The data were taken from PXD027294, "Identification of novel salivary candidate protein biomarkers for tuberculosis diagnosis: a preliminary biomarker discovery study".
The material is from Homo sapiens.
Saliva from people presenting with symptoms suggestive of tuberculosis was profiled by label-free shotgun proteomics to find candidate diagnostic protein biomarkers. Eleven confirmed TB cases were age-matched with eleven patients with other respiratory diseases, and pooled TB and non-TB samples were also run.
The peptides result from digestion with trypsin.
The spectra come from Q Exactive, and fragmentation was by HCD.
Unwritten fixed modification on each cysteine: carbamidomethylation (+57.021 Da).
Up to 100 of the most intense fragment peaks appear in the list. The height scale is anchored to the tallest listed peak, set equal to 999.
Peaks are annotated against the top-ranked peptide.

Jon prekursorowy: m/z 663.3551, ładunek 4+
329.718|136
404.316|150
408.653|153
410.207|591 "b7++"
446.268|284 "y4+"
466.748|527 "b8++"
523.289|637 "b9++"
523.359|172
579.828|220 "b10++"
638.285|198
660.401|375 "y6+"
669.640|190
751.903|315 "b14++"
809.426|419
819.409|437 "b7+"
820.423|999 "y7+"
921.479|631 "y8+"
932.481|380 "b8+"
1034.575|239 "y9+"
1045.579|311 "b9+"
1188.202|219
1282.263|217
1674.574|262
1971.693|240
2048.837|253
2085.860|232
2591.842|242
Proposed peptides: {"HRPALEDLLLGSEANLTCTLTGLR": "90%"}
Elemental formula: C113H192N34O37S
Bonds covered: 10 of 23
Precursor neutral mass: 2649.391 Da